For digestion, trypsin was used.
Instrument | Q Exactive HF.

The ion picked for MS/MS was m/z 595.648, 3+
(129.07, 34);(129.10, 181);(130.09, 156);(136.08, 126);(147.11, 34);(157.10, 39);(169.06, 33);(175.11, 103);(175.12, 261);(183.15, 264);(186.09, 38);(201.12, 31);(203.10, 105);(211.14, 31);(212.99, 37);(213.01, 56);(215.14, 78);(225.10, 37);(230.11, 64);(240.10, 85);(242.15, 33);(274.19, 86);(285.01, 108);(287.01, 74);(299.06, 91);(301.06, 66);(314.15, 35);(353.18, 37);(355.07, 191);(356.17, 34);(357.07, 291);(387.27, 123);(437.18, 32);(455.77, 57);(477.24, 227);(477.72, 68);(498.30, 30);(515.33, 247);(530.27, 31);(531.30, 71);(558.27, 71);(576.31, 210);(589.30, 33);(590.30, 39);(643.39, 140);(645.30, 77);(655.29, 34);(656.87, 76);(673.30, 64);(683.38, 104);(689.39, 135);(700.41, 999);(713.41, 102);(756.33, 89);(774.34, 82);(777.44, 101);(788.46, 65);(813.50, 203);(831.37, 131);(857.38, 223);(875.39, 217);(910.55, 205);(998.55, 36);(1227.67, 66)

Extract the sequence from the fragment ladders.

The precursor is at m/z 595.648, its charge is 3+, and its neutral mass is 1783.922 Da.

Reading from the C-terminal end, the y series starts at water plus a proton (19.018):
y1 175.12: +156.10 = R
y2 274.19: +99.07 = V
y3 387.27: +113.08 = L/I
y4 515.33: +128.06 = Q
y5 643.39: +128.06 = Q
y6 700.41: +57.02 = G
y7 813.50: +113.09 = L/I
y8 910.55: +97.05 = P
y ion 1227.67: +317.12 = a gap, perhaps M + W
Delta (MH+ - last y): 557.26 = an unassigned stretch

The b ions, taken from the N-terminus, build up from a proton (1.007):
b2 203.10: +202.09 = a gap, perhaps A + M, or T + T
b ion 558.27: +355.17 = an unassigned stretch
b ion 645.30: +87.03 = S
b ion 774.34: +129.04 = E
b ion 875.39: +101.05 = T

Partial sequence: <gap 202.09><gap 355.17>SETPLGQQLVR. Leu and Ile weigh the same, so both are written L.

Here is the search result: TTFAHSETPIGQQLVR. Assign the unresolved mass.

202.09 Da is TT, whose residues add up to 202.095.
355.17 Da is FAH, whose residues add up to 355.164.
Peptide mass: 1783.922 Da (calculated).

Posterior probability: 99%
Fragment annotation: y1 175.12, y2 274.19, y3 387.27, y4 515.33, y5 643.39, y6 700.41, y7 813.50, y8 910.55, y8²⁺ 455.77, y11 1227.67, b2 203.10, b5 558.27, b6 645.30, b7 774.34, b8 875.39, y4-NH3 498.30, y6-NH3 683.38, b6-H2O²⁺ 314.15, b7-H2O 756.33, b8-H2O 857.38, b9-H2O²⁺ 477.72, a2 175.11, a5 530.27, int. PI-CO 183.15, int. GQ 186.09, int. PI 211.14, int. HS 225.10, int. QL 242.15, int. FAH 356.17